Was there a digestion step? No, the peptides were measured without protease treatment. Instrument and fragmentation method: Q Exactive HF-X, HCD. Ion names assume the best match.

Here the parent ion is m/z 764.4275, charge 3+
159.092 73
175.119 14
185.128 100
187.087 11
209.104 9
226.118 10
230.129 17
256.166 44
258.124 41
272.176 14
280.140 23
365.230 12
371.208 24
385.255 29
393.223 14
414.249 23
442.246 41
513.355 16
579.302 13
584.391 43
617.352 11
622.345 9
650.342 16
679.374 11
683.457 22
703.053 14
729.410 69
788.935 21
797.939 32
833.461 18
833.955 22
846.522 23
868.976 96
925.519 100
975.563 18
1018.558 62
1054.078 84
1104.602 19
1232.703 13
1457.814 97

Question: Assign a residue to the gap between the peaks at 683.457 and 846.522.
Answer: The residue matching the gap of 163.065 is tyrosine (Y), residue mass 163.063.

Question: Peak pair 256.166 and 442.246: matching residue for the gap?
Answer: Here the gap is 186.080, a match for tryptophan (W) with its residue mass of 186.079.

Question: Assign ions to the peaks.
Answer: y1 +R (175.119) | y3 +PL (385.255) | y4 +K (513.355) | y5 +A (584.391) | y6 +V (683.457) | y7 +Y (846.522) | y8 +E (975.563) | y9 +E (1104.602) | y10 +K (1232.703) | y12 +PQ (1457.814) | y12(2+) (729.410) | y13(2+) +H (797.939) | y14(2+) +A (833.461) | y15(2+) +A (868.976) | y16(2+) +I (925.519) | y17(2+) +W (1018.558) | y17(3+) (679.374) | y18(2+) +A (1054.078) | y18(3+) (703.053) | b2 +AL (185.128) | b3 +A (256.166) | b4 +W (442.246) | y13-H2O(2+) (788.935) | b12-NH3(2+) (650.342) | a4 (414.249) | internal AH (209.104) | internal PQ (226.118) | internal AW-CO (230.129) | internal AW (258.124) | internal AAH (280.140) | internal LAW (371.208) | internal IAAH (393.223) | imm. W (159.092) | y14(2+)+i (833.955)

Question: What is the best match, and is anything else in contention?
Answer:
1. ALAWIAAHPQKEEYVAKPLR (0.99)